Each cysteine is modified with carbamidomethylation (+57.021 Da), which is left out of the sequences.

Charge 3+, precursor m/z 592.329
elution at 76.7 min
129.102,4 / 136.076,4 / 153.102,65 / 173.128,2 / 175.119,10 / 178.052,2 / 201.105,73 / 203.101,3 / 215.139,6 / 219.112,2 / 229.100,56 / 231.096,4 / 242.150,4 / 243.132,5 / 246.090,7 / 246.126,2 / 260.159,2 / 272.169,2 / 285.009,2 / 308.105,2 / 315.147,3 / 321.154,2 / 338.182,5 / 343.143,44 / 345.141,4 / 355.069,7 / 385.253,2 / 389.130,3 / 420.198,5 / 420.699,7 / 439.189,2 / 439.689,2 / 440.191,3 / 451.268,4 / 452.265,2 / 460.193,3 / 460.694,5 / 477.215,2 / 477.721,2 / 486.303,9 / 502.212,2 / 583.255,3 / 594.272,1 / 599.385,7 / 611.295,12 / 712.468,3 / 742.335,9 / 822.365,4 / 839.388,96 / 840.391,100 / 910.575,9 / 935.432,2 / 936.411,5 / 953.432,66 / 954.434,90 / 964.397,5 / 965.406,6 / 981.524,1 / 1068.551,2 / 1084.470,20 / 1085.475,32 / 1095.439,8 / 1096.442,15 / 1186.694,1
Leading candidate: LEMSKFQ(+0.98)PTLLTLPR
Assignment confidence: moderate
Neutral mass: 1773.965 Da
Peak assignments:
175.119,y1
215.139,a2
243.132,b2
272.169,y2
385.253,y3
486.303,y4
599.385,y5
712.468,y6
910.575,y8
1186.694,y10

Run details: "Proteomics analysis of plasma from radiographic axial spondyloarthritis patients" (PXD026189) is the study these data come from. The sample analysed here came from Homo sapiens. Sample conditions: material: depleted plasma; time: baseline; treatment: none (pre-treatment); clinical group: axial spondyloarthritis, non-responder. The digestion used trypsin. What were the spectra measured on? Q Exactive HF.